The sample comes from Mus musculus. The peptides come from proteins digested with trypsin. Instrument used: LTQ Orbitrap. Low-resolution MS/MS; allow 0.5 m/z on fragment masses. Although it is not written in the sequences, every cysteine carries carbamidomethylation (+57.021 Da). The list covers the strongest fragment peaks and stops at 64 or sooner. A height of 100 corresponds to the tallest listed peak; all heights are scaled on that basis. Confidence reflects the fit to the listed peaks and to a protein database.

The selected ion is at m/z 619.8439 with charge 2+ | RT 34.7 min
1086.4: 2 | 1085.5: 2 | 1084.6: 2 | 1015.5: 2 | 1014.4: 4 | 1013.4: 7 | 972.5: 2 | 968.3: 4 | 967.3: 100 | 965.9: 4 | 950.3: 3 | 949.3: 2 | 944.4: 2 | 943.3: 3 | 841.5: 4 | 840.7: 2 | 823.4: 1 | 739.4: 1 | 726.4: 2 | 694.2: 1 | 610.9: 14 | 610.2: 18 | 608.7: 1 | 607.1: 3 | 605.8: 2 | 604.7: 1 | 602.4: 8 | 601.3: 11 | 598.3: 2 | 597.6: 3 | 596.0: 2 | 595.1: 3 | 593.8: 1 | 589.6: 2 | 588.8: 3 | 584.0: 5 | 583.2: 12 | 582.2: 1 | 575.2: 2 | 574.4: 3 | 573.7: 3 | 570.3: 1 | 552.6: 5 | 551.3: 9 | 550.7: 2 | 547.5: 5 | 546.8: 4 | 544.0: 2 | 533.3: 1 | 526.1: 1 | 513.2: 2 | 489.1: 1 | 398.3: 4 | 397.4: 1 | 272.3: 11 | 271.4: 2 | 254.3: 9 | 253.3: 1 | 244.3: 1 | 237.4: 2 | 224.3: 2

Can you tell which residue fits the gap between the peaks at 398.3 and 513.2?
Gap 114.9: aspartate (D), residue mass 115.0.

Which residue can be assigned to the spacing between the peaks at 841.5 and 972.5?
Spacing 131.0 -> methionine (M), residue mass 131.0.

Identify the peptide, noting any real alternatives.
HK(+6)PMLIDMNK(+6)
Posterior probability: 0.99

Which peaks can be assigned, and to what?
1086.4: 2 n/a | 1085.5: 2 n/a | 1084.6: 2 n/a | 1015.5: 2 n/a | 1014.4: 4 n/a | 1013.4: 7 n/a | 972.5: 2 b8 | 968.3: 4 y8 isotope | 967.3: 100 y8 | 965.9: 4 n/a | 950.3: 3 n/a | 949.3: 2 n/a | 944.4: 2 n/a | 943.3: 3 n/a | 841.5: 4 b7 | 840.7: 2 n/a | 823.4: 1 n/a | 739.4: 1 n/a | 726.4: 2 n/a | 694.2: 1 n/a | 610.9: 14 parent-H2O++ | 610.2: 18 n/a | 608.7: 1 n/a | 607.1: 3 n/a | 605.8: 2 n/a | 604.7: 1 n/a | 602.4: 8 n/a | 601.3: 11 n/a | 598.3: 2 n/a | 597.6: 3 n/a | 596.0: 2 n/a | 595.1: 3 n/a | 593.8: 1 n/a | 589.6: 2 n/a | 588.8: 3 n/a | 584.0: 5 n/a | 583.2: 12 n/a | 582.2: 1 n/a | 575.2: 2 n/a | 574.4: 3 n/a | 573.7: 3 n/a | 570.3: 1 n/a | 552.6: 5 n/a | 551.3: 9 y9++ | 550.7: 2 n/a | 547.5: 5 n/a | 546.8: 4 n/a | 544.0: 2 n/a | 533.3: 1 n/a | 526.1: 1 n/a | 513.2: 2 y4 | 489.1: 1 n/a | 398.3: 4 y3 | 397.4: 1 n/a | 272.3: 11 b2 | 271.4: 2 n/a | 254.3: 9 b2-H2O | 253.3: 1 n/a | 244.3: 1 n/a | 237.4: 2 n/a | 224.3: 2 n/a

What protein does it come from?
Plectin (Plec, Q9QXS1), residues 348 to 357.

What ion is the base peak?
m/z 967.3: y8, the last 8 residues (PMLIDMNK), charge 1+.